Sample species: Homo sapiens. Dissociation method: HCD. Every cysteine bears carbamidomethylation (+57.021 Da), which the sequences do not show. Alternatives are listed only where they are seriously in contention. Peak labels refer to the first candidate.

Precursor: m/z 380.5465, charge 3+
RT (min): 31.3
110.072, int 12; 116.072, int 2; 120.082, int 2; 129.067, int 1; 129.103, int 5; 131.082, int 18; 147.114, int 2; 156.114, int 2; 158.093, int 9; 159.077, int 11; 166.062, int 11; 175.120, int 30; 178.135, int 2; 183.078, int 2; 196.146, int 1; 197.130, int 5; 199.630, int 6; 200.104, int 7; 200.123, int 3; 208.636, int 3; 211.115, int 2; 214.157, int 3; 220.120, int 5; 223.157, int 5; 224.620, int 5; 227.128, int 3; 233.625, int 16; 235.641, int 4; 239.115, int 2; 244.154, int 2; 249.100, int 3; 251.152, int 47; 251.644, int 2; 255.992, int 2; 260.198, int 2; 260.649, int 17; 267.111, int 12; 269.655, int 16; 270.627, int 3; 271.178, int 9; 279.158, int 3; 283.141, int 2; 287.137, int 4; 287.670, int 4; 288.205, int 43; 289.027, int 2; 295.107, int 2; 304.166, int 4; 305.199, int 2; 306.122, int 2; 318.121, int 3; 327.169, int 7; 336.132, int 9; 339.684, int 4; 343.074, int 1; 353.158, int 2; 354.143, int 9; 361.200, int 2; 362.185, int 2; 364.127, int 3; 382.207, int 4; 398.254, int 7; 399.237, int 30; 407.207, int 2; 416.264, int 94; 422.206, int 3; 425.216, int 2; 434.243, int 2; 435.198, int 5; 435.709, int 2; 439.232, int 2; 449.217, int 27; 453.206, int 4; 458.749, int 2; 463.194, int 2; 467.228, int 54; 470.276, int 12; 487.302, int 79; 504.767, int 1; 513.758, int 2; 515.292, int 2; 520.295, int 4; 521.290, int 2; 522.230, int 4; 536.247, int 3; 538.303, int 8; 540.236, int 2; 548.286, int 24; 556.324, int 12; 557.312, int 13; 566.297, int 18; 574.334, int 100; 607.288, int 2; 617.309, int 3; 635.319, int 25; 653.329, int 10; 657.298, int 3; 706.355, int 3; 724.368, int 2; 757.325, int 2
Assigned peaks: 110.072 -> imm(H) | 131.082 -> internal SA-CO | 158.093 -> y1-NH3 | 159.077 -> internal SA | 175.120 -> y1 | 200.104 -> internal AQ | 200.123 -> y3-NH3^2+ | 208.636 -> y3^2+ | 223.157 -> a2 | 235.641 -> y4-NH3^2+ | 239.115 -> internal HE-CO | 244.154 -> y4^2+ | 249.100 -> internal HE-H2O | 251.152 -> b2 | 267.111 -> internal HE | 271.178 -> y2-NH3 | 279.158 -> y5-NH3^2+ | 287.137 -> internal SAQ | 287.670 -> y5^2+ | 288.205 -> y2 | 327.169 -> b6^2+ | 336.132 -> internal HES-H2O | 354.143 -> internal HES | 362.185 -> b3-H2O | 398.254 -> y3-H2O | 399.237 -> y3-NH3 | 416.264 -> y3 | 439.232 -> a4 | 449.217 -> b4-H2O | 467.228 -> b4 | 470.276 -> y4-NH3 | 487.302 -> y4 | 504.767 -> y9-H2O^2+ | 538.303 -> a5 | 548.286 -> b5-H2O | 556.324 -> y5-H2O | 557.312 -> y5-NH3 | 566.297 -> b5 | 574.334 -> y5 | 635.319 -> b6-H2O | 653.329 -> b6 | 706.355 -> b7-H2O | 724.368 -> b7
Match: IHESVSAQIR
ID confidence: 98%
Formula: C48H82N16O16 | Matched intensity: 79% | Protein: Calcium/calmodulin-dependent protein kinase type 1D (CAMK1D, Q8IU85) | Protein's organism: Homo sapiens | Observed mass: 1138.618 Da | Order not shown by the fragments: I1-H2, E3-S4